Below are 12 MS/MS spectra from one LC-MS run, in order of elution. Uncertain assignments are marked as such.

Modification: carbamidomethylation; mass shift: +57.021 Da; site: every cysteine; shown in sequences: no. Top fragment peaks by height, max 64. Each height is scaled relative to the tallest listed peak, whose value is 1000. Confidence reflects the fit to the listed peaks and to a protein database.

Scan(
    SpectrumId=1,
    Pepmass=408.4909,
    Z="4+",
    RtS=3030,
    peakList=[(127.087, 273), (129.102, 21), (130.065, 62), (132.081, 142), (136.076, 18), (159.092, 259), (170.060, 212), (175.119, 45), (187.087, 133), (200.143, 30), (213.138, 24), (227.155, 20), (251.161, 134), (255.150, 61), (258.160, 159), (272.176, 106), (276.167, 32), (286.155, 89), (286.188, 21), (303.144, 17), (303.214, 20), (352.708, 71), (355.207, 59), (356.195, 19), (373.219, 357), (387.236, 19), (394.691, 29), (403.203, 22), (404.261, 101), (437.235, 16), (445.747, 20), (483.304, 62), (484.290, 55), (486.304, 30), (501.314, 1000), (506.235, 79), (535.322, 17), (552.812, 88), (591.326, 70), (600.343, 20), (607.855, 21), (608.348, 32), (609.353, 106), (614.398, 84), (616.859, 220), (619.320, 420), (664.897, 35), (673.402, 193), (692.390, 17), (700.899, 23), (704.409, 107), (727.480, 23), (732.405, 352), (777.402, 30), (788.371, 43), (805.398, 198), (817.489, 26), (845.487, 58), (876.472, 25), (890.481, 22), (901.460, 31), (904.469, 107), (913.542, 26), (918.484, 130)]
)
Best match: no peptide assigned

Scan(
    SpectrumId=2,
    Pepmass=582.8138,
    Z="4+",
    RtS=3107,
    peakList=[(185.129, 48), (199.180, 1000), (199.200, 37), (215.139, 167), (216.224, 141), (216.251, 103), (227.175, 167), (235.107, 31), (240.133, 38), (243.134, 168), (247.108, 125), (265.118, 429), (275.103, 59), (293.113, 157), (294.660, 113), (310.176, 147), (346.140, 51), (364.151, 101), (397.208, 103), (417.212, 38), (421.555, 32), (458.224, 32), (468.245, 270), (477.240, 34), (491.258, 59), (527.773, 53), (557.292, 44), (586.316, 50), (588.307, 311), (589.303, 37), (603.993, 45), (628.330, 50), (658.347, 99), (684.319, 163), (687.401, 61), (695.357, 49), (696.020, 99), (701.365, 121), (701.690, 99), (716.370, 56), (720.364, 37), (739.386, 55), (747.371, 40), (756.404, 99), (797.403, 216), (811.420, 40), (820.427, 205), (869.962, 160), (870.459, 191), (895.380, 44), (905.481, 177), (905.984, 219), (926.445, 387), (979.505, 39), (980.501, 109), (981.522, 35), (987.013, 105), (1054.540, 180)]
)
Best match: none found

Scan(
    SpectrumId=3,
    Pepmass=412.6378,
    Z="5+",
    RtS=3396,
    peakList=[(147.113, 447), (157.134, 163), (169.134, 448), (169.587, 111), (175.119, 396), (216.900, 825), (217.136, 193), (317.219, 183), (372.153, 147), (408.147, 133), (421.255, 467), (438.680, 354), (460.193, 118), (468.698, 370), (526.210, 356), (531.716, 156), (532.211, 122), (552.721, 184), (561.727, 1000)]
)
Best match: no reliable match

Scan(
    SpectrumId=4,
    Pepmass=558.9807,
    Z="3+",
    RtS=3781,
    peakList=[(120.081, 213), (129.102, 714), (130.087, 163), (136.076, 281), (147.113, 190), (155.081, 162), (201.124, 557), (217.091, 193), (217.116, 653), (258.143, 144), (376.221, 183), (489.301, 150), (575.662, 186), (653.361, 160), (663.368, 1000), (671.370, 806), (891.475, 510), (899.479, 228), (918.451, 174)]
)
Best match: unidentified

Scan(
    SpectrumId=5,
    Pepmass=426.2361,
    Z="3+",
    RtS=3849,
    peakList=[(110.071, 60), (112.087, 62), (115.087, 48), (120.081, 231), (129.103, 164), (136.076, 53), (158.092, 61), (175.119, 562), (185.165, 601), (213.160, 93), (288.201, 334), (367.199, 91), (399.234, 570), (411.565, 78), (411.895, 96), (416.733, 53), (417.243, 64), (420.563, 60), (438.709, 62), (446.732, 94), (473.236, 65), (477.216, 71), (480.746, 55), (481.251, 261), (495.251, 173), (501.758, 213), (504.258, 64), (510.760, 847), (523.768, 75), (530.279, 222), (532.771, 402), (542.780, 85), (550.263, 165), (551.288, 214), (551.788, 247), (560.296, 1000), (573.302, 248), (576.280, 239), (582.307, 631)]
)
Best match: not identified

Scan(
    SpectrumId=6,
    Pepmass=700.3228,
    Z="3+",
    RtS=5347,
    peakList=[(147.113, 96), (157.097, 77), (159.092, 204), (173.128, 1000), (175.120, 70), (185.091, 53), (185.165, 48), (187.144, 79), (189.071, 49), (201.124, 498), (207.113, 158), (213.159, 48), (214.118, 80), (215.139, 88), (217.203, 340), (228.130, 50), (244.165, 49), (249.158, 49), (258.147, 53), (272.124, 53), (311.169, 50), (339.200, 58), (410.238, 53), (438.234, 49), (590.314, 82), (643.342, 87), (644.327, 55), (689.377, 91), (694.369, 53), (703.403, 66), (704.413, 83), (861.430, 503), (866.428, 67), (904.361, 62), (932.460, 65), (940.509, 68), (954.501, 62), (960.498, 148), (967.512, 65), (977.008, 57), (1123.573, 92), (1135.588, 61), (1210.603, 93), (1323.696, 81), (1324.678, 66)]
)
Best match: no confident match

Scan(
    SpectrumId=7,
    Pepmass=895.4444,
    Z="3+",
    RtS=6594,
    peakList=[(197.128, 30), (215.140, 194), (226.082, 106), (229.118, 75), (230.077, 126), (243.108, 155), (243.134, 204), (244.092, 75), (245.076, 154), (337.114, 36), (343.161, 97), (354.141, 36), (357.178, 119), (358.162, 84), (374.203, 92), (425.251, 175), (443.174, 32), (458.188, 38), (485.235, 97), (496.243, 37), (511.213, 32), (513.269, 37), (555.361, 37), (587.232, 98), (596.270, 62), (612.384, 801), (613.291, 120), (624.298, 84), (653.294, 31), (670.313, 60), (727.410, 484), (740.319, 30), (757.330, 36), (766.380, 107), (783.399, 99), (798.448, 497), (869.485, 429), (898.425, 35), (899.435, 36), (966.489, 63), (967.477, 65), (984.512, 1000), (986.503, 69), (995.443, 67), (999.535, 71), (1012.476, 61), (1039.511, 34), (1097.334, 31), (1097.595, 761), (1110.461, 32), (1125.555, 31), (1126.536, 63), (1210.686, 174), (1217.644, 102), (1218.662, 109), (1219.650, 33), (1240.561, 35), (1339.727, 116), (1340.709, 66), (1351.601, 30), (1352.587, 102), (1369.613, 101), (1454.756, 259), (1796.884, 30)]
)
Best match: no confident match

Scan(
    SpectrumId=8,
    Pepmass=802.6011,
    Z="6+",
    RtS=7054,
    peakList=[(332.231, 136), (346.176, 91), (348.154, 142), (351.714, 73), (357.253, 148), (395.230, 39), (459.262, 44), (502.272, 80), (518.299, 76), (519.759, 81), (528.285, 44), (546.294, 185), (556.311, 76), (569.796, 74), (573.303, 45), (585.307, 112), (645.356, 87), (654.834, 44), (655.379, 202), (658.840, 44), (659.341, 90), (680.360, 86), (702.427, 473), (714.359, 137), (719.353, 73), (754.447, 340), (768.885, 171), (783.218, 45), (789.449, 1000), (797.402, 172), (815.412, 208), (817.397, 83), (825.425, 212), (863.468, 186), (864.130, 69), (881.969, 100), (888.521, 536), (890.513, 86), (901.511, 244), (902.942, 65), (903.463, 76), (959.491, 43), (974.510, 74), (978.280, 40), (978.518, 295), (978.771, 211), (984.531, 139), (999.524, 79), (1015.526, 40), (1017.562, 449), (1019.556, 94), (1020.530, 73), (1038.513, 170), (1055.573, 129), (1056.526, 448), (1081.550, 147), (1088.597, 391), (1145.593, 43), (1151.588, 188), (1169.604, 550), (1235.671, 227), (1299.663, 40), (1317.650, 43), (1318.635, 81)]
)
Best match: no reliable match
Part of the spectrum fits: LVGSVEETPSGIFAEVSPTFLPK/3 at m/z 802.09, with y7 at 789.449 | b8 at 815.412 | y8 at 888.521 | y9 at 1017.562 | b11 at 1056.526 | y10 at 1088.597 | b12 at 1169.604 | y11 at 1235.671

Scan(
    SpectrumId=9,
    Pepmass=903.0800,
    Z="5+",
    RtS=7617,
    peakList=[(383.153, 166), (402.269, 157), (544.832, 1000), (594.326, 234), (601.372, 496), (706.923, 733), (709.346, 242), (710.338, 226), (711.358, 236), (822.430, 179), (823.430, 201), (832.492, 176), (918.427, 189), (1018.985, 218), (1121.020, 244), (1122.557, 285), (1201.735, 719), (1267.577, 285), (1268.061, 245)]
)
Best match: unknown

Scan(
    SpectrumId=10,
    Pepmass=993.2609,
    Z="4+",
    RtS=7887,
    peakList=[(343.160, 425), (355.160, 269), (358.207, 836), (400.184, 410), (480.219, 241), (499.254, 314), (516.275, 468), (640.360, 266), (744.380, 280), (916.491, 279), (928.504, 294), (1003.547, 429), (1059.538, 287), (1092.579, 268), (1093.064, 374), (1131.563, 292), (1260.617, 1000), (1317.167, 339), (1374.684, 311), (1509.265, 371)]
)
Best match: no confident match

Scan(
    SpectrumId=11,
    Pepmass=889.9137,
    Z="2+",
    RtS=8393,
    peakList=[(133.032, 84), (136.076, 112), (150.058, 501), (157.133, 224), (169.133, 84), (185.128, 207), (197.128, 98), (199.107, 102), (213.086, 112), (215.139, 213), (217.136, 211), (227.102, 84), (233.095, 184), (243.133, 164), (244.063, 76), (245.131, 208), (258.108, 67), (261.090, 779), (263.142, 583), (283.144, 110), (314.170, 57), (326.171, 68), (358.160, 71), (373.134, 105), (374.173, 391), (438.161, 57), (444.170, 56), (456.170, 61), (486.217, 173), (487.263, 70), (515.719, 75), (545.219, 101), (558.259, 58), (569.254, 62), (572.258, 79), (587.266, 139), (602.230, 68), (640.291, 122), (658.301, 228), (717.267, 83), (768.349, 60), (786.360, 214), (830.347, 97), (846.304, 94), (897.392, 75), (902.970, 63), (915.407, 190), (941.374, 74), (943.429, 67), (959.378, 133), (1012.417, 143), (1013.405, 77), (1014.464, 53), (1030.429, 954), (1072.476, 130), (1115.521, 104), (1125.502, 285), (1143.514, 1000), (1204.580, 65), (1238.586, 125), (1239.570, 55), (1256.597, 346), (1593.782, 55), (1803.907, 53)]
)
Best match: none found

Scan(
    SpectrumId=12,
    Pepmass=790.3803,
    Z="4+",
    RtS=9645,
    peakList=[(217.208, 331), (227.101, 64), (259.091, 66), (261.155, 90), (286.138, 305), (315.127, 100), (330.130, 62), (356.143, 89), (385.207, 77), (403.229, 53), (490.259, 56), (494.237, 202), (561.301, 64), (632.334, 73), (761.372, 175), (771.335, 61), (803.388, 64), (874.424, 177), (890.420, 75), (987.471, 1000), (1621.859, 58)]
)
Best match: no reliable match

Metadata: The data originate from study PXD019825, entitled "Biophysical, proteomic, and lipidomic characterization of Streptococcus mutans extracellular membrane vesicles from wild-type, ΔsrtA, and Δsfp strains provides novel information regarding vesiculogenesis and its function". The sample was taken from Streptococcus mutans serotype C. Bligh and Dyer protein extraction, trypsin/Lys-C digestion, nanoLC on C18 with a 260 min gradient, Q Exactive HF Orbitrap, label-free, data-dependent acquisition. Sample details: material: cytoplasmic membrane; medium: Terleckyj defined medium; genotype: sfp deletion. Proteolytic enzyme: trypsin. The experiment used Q Exactive HF as its mass spectrometer.